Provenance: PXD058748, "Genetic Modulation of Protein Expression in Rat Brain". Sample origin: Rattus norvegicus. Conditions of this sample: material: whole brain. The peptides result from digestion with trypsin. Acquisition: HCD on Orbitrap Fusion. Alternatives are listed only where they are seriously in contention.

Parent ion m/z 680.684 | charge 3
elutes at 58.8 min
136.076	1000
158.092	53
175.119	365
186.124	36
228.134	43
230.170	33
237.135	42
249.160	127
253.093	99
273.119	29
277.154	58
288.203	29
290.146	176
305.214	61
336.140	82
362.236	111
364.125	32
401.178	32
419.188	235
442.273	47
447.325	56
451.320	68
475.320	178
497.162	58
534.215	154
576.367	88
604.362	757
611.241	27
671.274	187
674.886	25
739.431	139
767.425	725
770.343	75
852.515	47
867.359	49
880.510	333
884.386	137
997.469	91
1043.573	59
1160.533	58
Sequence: (+304.21)-GLEYLYLNVHDEDR
How sure: firm, 99%
Elemental formula: C85[13C]7H139N21[15N]2O29 | Theoretical neutral mass: 2039.0285 Da | Backbone bonds with an ion: 13 of 13 | Protein: Cytoplasmic dynein 1 light intermediate chain 1 (Dync1li1, Q9QXU8) | Location: 98-111 | Species: Rattus norvegicus | Neutral mass: 2039.030 Da | Order taken from the database: none
Explained peaks: 175.12: y1, 290.15: y2, 419.19: y3, 534.22: y4, 671.27: y5, 336.14: y5(2+), 770.34: y6, 884.39: y7, 997.47: y8, 1160.53: y9, 362.24: b1, 475.32: b2, 604.36: b3, 767.43: b4, 880.51: b5, 1043.57: b6, 158.09: y1-NH3, 273.12: y2-NH3, 401.18: y3-H2O, 867.36: y7-NH3, 447.33: a2, 576.37: a3, 739.43: a4, 852.52: a5, 228.13: internal LN, 237.14: internal VH, 249.16: internal YL-CO, 253.09: internal HD, 277.15: internal YL, 497.16: internal HDED, 136.08: imm Y, 305.21: intact tag